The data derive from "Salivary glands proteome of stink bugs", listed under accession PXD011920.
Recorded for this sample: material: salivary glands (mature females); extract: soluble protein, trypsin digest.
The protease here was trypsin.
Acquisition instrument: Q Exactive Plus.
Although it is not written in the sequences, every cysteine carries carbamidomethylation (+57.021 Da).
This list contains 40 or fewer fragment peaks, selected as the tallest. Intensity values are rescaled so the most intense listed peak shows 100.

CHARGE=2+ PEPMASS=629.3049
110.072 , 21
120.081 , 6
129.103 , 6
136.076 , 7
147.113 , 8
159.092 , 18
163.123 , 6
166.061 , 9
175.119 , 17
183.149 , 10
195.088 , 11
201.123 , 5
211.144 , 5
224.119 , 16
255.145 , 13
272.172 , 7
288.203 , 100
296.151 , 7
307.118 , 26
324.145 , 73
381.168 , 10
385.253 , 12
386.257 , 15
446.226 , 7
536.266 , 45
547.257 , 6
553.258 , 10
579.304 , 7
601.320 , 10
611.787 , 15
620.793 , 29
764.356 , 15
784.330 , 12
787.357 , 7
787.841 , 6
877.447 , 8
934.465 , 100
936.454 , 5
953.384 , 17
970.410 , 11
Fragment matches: y1 +R = 175.119, y2 +I = 288.203, y6 = 764.356, y7 +L = 877.447, y8 +G = 934.465, y9 2+ +H = 536.266, b2 +WH = 324.145, b3 +G = 381.168, b8 = 970.410, a2 = 296.151, prec-NH3 2+ = 620.793, internal HG = 195.088, immonium H = 110.072, immonium W = 159.092
First choice: WHGLTMEDIR (very high)
Elemental formula: C55H84N16O16S | Mass error: -1.5 ppm | Intensity explained: 65% | Cleavages seen: 6 of 9 | Residues whose order the peaks leave open: T5-D8